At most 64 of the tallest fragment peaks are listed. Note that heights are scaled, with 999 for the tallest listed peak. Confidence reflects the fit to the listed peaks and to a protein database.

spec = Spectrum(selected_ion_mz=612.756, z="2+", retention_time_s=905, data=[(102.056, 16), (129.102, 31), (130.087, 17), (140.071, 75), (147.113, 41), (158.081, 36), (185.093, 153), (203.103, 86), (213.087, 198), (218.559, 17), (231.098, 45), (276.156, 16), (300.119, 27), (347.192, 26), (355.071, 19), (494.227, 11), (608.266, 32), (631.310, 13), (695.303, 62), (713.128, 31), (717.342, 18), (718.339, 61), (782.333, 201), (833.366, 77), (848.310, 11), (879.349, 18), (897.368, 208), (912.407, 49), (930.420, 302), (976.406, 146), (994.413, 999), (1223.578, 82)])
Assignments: [(994.413, "y9"), (930.420, "y9-CH4SO"), (897.368, "y8"), (782.333, "y7"), (213.087, "b2-H2O"), (976.406, "y9-H2O"), (203.103, "a2"), (833.366, "y8-CH4SO"), (695.303, "y6"), (718.339, "y7-CH4SO"), (231.098, "b2"), (147.113, "y1"), (608.266, "y5"), (129.102, "y1-H2O"), (300.119, "PDS internal"), (347.192, "y3"), (879.349, "y8-H2O"), (130.087, "y1-NH3"), (102.056, "a1"), (276.156, "y2"), (494.227, "y4")]
Candidate peptides:
* ETPDSSNM[Oxidation]AEK [high, 99%]
Modifications: oxidation on M8
Molecular formula: C47H77N13O23S
Explained intensity: 84%
Backbone bonds with an ion: 9 of 10
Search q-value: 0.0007
Protein match: Nucleosome-remodeling factor subunit BPTF (BPTF, Q12830)

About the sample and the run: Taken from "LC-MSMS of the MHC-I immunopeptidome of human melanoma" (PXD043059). In terms of species, the sample is from Homo sapiens. The peptides were not produced by a protease digestion step. Instrument used: orbitrap.